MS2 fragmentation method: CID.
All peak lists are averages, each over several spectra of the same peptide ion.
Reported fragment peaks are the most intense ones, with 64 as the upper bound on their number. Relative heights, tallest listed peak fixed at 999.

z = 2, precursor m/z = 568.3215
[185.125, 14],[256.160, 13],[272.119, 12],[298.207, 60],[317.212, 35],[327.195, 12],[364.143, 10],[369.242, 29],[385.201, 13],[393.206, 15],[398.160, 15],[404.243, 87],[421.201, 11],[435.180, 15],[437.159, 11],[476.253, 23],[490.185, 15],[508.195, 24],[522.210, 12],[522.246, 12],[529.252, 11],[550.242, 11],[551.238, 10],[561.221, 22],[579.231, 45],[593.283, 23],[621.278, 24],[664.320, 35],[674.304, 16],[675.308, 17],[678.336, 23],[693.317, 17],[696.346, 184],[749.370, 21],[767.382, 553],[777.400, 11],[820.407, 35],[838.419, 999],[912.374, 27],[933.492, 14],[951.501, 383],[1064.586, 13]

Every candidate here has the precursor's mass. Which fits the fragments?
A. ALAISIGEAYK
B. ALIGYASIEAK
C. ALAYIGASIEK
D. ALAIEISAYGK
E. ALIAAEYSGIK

Best fit: E
Matches (b and y ions) = 7 for A, 6 for B, 5 for C, 7 for D and 11 for E.

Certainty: near certain, 99%
Marked peaks:
838.419  y8
767.382  y7
951.501  y9
696.346  y6
404.243  y4
298.207  b3
820.407  y8-H2O
317.212  y3
369.242  b4
678.336  y6-H2O
476.253  y9 2+
749.370  y7-H2O
435.180  AAEY internal
933.492  y9-H2O
185.125  b2
256.160  IAA internal
1064.586  y10
385.201  IAAE internal
272.119  AAE internal
437.159  EYSG internal
421.201  YSGI internal
364.143  AEY internal